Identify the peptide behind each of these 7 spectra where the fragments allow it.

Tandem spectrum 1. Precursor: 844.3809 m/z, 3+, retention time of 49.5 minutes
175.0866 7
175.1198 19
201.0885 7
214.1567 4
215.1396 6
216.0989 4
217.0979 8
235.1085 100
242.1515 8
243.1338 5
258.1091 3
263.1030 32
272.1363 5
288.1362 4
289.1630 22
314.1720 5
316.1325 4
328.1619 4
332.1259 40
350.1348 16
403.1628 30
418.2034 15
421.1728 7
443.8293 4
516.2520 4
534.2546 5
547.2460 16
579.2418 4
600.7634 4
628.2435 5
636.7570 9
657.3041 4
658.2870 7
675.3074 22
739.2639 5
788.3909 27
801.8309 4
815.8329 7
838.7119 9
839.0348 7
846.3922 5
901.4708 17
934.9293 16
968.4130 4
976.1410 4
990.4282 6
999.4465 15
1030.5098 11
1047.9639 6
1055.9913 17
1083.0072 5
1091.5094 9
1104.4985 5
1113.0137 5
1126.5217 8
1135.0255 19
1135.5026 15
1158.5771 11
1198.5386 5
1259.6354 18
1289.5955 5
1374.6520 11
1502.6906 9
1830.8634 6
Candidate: DFSALESQLQDTQELLQEENR plus a calcium ion in place of two protons (+37.947 Da), site not determined - 90%
From protein: Myosin-9 (MYH9, P35579)
Protein's organism: Homo sapiens
Fragment annotation: y1 175.12; y2 289.16; y3 418.20; y4 547.25; y5 675.31; y6 788.39; y7 901.47; y8 1030.51; y9 1158.58; y10 1259.64; y11 1374.65; y12 1502.69; y15 1830.86; y16++ 999.45; y17++ 1055.99; y18++ 1091.51; y19++ 1135.03; b2 263.10; b3 350.13; b4 421.17; b5 534.25; y2-NH3 272.14; y5-H2O 657.30; y5-NH3 658.29; y16-H2O++ 990.43; y18-NH3++ 1083.01; y19-NH3++ 1126.52; b3-H2O 332.13; b4-H2O 403.16; b5-H2O 516.25; a2 235.11; prec-NH3+++ 838.71; internal-QL-CO 214.16; internal-EL-CO 215.14; internal-SQ 216.10; internal-QL 242.15; internal-EL 243.13; internal-QE 258.11

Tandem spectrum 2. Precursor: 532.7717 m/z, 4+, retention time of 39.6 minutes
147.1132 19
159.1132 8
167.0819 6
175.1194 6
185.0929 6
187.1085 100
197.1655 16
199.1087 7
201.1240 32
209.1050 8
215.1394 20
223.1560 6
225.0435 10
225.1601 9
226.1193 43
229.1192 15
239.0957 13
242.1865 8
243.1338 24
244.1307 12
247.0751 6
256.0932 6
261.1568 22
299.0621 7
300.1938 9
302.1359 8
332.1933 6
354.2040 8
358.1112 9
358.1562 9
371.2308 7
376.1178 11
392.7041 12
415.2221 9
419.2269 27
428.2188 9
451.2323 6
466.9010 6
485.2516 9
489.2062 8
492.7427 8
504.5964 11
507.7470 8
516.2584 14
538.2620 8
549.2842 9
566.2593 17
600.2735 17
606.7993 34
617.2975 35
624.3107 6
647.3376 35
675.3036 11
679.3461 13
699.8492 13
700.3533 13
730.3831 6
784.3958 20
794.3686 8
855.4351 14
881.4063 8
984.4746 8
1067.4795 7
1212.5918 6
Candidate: KLEMDLK(cm)DLEAHIDSANK - 75%
Fragment annotation: y1 147.11; y2 261.16; y3 332.19; y4 419.23; y6 647.34; y7 784.40; y7++ 392.70; y8 855.44; y8++ 428.22; y9 984.47; y9++ 492.74; y10++ 549.28; y11 1212.59; y11++ 606.80; y12++ 699.85; y12+++ 466.90; y13+++ 504.60; b2 242.19; b3 371.23; b5 617.30; b6 730.38; b8++ 516.26; y2-NH3 244.13; b2-NH3 225.16; b3-NH3 354.20; b5-NH3 600.27; b8-NH3++ 507.75; internal-DL-CO 201.12; internal-AH 209.11; internal-LE-CO 215.14; internal-DL 229.12; internal-LE 243.13; internal-MD 247.08; internal-LK(cm) 300.19; internal-K(cm)D 302.14; internal-EMD 376.12; internal-DLK(cm) 415.22; internal-LEAH 451.23; internal-LEMD 489.21; y12++ M+1 700.35

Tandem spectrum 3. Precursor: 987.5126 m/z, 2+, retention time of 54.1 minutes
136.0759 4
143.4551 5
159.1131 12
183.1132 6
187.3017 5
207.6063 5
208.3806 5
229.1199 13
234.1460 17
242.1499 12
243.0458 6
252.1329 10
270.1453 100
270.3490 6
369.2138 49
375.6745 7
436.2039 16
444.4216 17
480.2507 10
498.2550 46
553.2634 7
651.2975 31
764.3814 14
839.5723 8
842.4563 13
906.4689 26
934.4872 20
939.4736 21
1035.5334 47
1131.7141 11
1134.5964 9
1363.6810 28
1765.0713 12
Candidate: (fo)-LQVELDNVTGLLSQSDSK - 90%
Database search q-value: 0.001
From protein: Myosin-9 (MYH9, P35579)
Protein's organism: Homo sapiens
Fragment annotation: y2 234.15; y4 436.20; y6 651.30; y7 764.38; y9 934.49; y10 1035.53; y11 1134.60; y13 1363.68; b2 270.15; b3 369.21; b4 498.26; b8 939.47; b2-H2O 252.13; b4-H2O 480.25; a2 242.15; internal-VE 229.12

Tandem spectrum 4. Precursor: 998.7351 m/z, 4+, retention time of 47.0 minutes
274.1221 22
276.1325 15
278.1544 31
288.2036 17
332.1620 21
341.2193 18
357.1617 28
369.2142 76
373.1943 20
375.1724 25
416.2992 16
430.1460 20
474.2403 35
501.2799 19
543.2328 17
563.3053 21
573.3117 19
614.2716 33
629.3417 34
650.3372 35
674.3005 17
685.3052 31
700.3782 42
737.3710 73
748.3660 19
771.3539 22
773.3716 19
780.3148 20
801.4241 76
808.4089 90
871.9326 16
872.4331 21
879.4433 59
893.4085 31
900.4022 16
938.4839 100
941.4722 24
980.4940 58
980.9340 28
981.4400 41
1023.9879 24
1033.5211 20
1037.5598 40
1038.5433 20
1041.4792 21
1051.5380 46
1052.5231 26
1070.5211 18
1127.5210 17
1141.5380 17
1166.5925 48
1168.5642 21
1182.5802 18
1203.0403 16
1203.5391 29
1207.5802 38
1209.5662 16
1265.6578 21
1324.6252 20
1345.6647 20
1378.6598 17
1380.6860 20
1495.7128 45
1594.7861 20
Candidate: VTC(pam)VVVDISKDDPEVQFSW(diox)FVDDVEVHTAQTQPR - 35%
Fragment annotation: y4 501.28; y5 629.34; y6 700.38; y7 801.42; y8 938.48; y9 1037.56; y10 1166.59; y11 1265.66; y12 1380.69; y13 1495.71; y13++ 748.37; y14 1594.79; y17++ 1023.99; b3 375.17; b4 474.24; b5 573.31; b12 1345.66; b3-H2O 357.16; internal-C(pam)VV 373.19

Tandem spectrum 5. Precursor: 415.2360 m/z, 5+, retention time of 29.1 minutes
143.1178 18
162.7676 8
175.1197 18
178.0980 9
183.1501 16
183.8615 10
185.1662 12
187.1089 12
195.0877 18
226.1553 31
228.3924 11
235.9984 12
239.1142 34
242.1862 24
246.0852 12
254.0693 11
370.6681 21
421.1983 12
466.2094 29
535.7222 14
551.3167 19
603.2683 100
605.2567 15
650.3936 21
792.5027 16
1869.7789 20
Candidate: LKPKPIDVQVITHHM(diox)QR - 35%
Fragment annotation: y1 175.12; y3 466.21; y4 603.27; y5++ 370.67; b2 242.19; b7 792.50; internal-KP 226.16; internal-TH 239.11; internal-PKPIDV 650.39

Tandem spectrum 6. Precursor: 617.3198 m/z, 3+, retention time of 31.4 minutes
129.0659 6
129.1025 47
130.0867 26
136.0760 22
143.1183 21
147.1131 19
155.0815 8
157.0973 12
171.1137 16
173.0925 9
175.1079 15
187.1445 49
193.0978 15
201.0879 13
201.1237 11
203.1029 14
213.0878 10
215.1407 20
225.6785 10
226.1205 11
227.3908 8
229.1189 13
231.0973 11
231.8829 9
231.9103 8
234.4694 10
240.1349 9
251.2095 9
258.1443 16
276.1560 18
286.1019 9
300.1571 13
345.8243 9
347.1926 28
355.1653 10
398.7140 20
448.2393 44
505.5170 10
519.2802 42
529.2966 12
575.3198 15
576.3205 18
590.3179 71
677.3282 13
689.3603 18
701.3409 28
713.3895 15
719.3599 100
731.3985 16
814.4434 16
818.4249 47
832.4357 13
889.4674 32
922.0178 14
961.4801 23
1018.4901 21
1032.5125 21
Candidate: unknown

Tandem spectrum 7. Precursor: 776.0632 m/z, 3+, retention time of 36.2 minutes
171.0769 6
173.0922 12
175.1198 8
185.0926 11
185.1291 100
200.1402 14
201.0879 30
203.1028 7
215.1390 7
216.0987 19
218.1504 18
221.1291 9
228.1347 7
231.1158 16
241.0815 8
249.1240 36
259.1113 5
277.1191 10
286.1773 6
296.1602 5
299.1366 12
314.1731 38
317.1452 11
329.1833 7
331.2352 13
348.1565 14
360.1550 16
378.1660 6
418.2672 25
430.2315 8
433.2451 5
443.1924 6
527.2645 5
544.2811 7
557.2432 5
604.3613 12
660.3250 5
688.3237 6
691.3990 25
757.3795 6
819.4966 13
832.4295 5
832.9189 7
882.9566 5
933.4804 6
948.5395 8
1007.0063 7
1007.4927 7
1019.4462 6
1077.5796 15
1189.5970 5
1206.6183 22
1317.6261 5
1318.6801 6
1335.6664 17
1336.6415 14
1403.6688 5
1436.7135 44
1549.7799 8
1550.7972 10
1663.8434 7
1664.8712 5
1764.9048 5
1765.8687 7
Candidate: IAEFTTNLTEEEEKSK(cm)SLAK - 75%
Fragment annotation: y2 218.15; y3 331.24; y4 418.27; y5 604.36; y6 691.40; y7 819.50; y8 948.54; y9 1077.58; y10 1206.62; y11 1335.67; y12 1436.71; y14 1663.84; y14++ 832.43; y15 1764.90; y15++ 882.96; y16++ 933.48; y17++ 1007.01; b2 185.13; b3 314.17; y2-H2O 200.14; y10-NH3 1189.60; b3-H2O 296.16; b5-H2O 544.28; a3 286.18; internal-AE-CO 173.09; internal-TT-H2O 185.09; internal-AE 201.09; internal-TT 203.10; internal-LT 215.14; internal-TN 216.10; internal-FT-CO 221.13; internal-NL 228.13; internal-FT-H2O 231.12; internal-FT 249.12; internal-EF 277.12; internal-TTN-H2O 299.14; internal-TTN 317.15; internal-TNL 329.18; internal-AEF 348.16; internal-EFT-H2O 360.16; internal-EFT 378.17; internal-TTNL 430.23

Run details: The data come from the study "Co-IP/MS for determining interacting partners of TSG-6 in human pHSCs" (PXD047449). The material is from Homo sapiens. Recorded for this sample: material: primary hepatic stellate cells; treatment: vehicle (PBS); time: 1 h; extract: anti-His tag co-immunoprecipitation. Proteins were subjected to digestion with trypsin. Spectra were recorded on Orbitrap Fusion using HCD fragmentation.